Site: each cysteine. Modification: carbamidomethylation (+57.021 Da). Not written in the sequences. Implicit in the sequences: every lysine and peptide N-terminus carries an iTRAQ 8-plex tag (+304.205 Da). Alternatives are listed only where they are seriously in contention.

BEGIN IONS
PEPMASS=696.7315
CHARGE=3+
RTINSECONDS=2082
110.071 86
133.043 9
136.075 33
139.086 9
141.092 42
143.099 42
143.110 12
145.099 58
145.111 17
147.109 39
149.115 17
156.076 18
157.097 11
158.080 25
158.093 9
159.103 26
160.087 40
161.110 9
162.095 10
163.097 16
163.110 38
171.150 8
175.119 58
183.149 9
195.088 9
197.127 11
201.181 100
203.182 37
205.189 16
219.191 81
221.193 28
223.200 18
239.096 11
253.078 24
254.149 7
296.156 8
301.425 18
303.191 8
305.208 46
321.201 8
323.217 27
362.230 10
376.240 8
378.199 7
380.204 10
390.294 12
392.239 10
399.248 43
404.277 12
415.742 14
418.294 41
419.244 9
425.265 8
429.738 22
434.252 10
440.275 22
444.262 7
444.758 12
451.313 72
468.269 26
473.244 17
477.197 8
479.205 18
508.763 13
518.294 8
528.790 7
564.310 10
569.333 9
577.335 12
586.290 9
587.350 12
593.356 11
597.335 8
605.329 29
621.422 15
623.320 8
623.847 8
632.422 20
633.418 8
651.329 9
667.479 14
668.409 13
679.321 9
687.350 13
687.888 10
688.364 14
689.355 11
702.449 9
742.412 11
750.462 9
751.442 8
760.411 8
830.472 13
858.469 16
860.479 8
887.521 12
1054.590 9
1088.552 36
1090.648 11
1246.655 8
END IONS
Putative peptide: YHPGVPVFHEGLK
Probability: 99%
Runners-up: nothing close
Mods: only the fixed ones
Calculated mass: 2087.1778 Da
Error: -2.4 ppm
Protein match: Cysteine and histidine-rich domain-containing protein 1 (C7M84_023273, A0A3R7QYL6)
Observed mass: 2087.173 Da
Order not fixed by the main ion series: P3-G4, P6-V7, G11-L12
Annotation: {"immonium H": 110.071, "y1": 451.313, "tag ion": 305.208, "immonium Y": 136.075, "b2": 605.329, "b1": 468.269, "b5++": 429.738, "a1": 440.275, "b5": 858.469, "y3": 621.422, "a5": 830.472, "a2": 577.335, "y5": 887.521, "b4++": 380.204, "b7": 1054.590, "y4": 750.462, "y5++": 444.262}

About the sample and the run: The origin of the sample is Penaeus vannamei. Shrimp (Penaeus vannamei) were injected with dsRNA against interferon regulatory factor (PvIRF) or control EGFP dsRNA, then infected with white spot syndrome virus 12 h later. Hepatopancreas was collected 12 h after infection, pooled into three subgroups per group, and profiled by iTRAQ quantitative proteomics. Sample conditions: material: hepatopancreas; treatment: white spot syndrome virus infection; time: 12 h post infection. Protease for the digest: trypsin. The spectra were recorded on Q Exactive HF.